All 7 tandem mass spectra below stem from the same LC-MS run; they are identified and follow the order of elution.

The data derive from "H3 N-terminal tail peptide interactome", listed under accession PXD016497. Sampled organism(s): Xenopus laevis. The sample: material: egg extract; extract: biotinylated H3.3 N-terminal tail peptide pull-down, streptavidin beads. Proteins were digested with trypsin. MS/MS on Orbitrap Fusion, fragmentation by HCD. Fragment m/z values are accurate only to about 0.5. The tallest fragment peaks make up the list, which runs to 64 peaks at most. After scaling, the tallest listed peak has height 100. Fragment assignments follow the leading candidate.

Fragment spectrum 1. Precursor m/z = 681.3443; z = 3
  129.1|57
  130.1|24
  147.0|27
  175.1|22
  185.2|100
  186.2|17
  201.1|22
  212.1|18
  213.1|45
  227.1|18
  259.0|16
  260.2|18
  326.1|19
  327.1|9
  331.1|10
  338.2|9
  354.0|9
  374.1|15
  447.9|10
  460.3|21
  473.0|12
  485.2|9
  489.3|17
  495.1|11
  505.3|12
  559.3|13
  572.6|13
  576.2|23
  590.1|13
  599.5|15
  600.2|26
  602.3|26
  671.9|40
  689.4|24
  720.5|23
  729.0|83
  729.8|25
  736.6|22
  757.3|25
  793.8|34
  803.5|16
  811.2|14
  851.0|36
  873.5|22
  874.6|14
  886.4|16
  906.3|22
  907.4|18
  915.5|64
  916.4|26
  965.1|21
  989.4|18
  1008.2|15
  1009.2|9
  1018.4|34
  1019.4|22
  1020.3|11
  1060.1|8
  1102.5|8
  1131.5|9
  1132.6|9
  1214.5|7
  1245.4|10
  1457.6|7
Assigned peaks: y1-H2O = 129.1, y1 = 147.0, a2 = 185.2, b2 = 213.1, y2 = 260.2, y3 = 331.1, y5 = 600.2, y13++ = 729.0, y14++ = 793.8, y15++ = 851.0, y8 = 915.5, y8 isotope = 916.4, y17++ = 965.1, y9 = 1018.4, y9 isotope = 1019.4, y10 = 1131.5
Top candidate: IVEDEPNNICEADRIAIK 99%
Monoisotopic mass: 2041.0150 Da
Error: -1.9 ppm
Source protein: Exportin-2 (cse1l.S, A0A1L8ELC5)
Position in protein: 76-93

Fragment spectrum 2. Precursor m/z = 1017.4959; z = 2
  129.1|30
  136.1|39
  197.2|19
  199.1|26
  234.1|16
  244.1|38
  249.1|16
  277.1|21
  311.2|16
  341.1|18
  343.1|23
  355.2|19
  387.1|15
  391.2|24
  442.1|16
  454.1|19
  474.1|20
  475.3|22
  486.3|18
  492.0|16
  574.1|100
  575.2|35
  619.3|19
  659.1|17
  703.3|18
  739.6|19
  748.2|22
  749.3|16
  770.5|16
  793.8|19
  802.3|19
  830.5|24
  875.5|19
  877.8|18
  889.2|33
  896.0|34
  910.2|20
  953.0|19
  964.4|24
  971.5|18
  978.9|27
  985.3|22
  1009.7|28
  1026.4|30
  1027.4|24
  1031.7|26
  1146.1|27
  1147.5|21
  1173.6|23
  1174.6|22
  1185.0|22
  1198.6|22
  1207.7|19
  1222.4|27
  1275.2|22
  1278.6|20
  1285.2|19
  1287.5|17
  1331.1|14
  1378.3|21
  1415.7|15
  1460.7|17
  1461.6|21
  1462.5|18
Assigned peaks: y1-H2O = 129.1, y2 = 234.1, a2 = 249.1, b2 = 277.1, b3 = 391.2, a4 = 492.0, y5 = 574.1, y5 isotope = 575.2, b5 = 619.3, b6 = 748.2, y7 = 802.3, y8 = 889.2, y9 = 1026.4, y9 isotope = 1027.4, y10 = 1173.6, y12 = 1415.7, b12 = 1460.7
Top candidate: YLNEVELFHSIDPNESK 99%
Monoisotopic mass: 2032.9742 Da
Error: +1.5 ppm
Source protein: Prostaglandin E synthase 3 (ptges3.S, A0A8J0ULN7)
Position in protein: 49-65

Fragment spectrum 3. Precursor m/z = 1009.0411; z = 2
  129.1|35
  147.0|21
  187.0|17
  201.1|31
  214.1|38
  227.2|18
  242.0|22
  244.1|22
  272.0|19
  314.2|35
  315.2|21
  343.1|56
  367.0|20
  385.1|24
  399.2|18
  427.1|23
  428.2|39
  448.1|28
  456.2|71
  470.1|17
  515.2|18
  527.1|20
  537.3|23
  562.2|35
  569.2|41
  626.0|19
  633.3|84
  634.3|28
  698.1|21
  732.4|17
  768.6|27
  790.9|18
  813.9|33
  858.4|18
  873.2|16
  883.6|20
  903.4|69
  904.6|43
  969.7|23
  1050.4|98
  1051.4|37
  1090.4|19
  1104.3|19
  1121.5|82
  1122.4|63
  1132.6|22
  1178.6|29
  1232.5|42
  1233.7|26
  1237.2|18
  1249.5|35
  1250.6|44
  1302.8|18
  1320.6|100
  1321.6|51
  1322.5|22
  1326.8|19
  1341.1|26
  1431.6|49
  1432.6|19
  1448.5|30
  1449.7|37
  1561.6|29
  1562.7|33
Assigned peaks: y1-H2O = 129.1, y1 = 147.0, b3 = 214.1, y2-H2O = 242.0, b4 = 343.1, a5 = 428.2, y4 = 448.1, b5 = 456.2, y5 = 562.2, b6 = 569.2, y6 = 633.3, y6 isotope = 634.3, y7 = 732.4, y9 = 903.4, y9 isotope = 904.6, y10 = 1050.4, y10 isotope = 1051.4, y11 = 1121.5, y11 isotope = 1122.4, y12-NH3 = 1232.5, y12-NH3 isotope = 1233.7, y12 = 1249.5, y13 = 1320.6, y13 isotope = 1321.6, y14 = 1448.5, y15 = 1561.6, y15 isotope = 1562.7
Top candidate: AAAELLQAQAFGNVANTSLK 99%
Monoisotopic mass: 2016.0640 Da
Error: +1.8 ppm

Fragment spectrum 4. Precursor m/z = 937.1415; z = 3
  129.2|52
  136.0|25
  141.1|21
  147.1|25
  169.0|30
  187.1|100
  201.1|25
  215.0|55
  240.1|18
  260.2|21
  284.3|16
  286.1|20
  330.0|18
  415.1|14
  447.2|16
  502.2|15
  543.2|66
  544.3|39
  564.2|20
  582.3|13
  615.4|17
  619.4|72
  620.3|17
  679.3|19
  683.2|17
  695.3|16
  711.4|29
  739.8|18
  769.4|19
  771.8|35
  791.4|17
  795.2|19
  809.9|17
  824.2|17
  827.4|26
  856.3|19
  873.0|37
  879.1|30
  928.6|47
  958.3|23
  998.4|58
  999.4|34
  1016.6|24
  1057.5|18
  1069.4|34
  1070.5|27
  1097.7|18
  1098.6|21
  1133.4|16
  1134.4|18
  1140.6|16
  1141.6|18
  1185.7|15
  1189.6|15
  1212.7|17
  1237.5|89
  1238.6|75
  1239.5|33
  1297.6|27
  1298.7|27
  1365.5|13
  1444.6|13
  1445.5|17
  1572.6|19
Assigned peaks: Y immonium = 136.0, y1 = 147.1, a2 = 187.1, b2 = 215.0, y2 = 260.2, b3 = 286.1, b4 = 415.1, y5 = 543.2, y13++ = 619.4, y14++ = 683.2, y8 = 827.4, y10 = 998.4, y10 isotope = 999.4, y19++ = 1016.6, y11 = 1069.4, y11 isotope = 1070.5, y21++ = 1133.4, b21++ = 1134.4, y12 = 1140.6, y13 = 1237.5, y13 isotope = 1238.6, b11 = 1297.6, y14 = 1365.5, b12 = 1444.6, b13 = 1572.6
Top candidate: TLAEEAYFEKDFQPAAGNGNLPSVLK 99%
Monoisotopic mass: 2808.3970 Da
Error: +2.0 ppm
Source protein: DNA mismatch repair protein (XELAEV_18026119mg, A0A974HIR2)
Position in protein: 615-640

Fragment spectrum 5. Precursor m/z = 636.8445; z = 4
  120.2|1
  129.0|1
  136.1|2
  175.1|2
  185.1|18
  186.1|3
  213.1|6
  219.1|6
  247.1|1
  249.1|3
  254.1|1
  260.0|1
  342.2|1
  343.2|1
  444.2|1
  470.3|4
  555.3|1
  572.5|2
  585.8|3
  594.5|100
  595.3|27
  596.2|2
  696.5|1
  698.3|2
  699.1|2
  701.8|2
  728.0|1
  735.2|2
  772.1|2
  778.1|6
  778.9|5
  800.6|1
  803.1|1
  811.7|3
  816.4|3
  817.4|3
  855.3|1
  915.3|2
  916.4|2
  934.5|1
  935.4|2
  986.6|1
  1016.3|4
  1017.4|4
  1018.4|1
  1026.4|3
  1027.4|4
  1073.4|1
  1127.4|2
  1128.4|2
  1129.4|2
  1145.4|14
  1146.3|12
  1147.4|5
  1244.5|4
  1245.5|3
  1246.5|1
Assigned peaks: y1 = 175.1, a2 = 185.1, b2 = 213.1, y10++ = 594.5, y19+++ = 735.2, y20+++ = 778.1, b10 = 1127.4, b10 isotope = 1128.4
Top candidate: LVETGAVRDWDDPRLFTLTALR 90%
Monoisotopic mass: 2543.3496 Da
Error: -0.3 ppm

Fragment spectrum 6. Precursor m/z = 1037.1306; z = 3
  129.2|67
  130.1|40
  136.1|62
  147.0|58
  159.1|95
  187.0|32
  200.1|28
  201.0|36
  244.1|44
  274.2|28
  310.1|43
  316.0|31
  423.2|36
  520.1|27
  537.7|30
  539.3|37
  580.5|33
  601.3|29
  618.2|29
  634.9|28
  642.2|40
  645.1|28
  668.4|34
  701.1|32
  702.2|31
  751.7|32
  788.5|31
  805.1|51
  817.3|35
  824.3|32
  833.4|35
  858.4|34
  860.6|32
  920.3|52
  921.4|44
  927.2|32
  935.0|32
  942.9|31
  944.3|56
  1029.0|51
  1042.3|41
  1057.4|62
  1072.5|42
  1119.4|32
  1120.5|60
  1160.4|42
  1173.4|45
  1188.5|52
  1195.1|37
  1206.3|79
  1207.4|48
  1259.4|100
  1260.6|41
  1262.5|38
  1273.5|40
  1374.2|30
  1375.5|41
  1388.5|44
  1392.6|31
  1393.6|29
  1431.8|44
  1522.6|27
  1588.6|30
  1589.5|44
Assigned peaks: Y immonium = 136.1, y1 = 147.0, W immonium = 159.1, y2 = 310.1, y3 = 423.2, y4-H2O or y8-H2O++ = 520.1, b5 = 642.2, y5 = 701.1, b7 = 920.3, y7 = 944.3, y8 = 1057.4, b9 = 1119.4, b10-H2O = 1188.5, y10 = 1259.4, y10 isotope = 1260.6, y11 = 1388.5, b11 = 1392.6, b11 isotope = 1393.6, y13 = 1588.6
Top candidate: WRDLAYDQASWEAEESDIQDYDIYK 99%
Monoisotopic mass: 3108.3625 Da
Error: +2.4 ppm

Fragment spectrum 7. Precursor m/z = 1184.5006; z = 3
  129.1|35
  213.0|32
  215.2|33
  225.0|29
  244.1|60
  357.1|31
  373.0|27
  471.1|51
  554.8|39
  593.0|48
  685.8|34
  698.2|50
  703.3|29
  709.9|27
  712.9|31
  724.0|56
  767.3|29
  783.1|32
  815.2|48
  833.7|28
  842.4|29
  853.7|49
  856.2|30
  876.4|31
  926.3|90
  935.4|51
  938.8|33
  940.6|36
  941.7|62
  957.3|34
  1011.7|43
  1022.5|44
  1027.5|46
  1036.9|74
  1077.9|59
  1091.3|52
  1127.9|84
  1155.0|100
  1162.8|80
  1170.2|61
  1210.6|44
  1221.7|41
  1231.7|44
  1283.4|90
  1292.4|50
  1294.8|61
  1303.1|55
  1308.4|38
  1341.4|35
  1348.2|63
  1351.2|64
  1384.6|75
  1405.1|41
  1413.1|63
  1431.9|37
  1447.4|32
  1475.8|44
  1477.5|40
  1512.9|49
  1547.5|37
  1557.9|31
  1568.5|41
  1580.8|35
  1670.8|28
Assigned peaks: b2 = 225.0, b12++ = 685.8, b6 = 698.2, y6 = 709.9, b8 = 926.3, y16++ or b17++ = 941.7, y19++ = 1091.3, y10 = 1170.2, y11 or b11 = 1283.4, y14 = 1670.8
Top candidate: HSDTQELDEEVSADLPDEEELTEDDVDDSFK 90%
Monoisotopic mass: 3550.4755 Da
Error: +1.3 ppm
Source protein: Calpain-1 catalytic subunit (capn11.L, Q6PAF2)
Position in protein: 509-539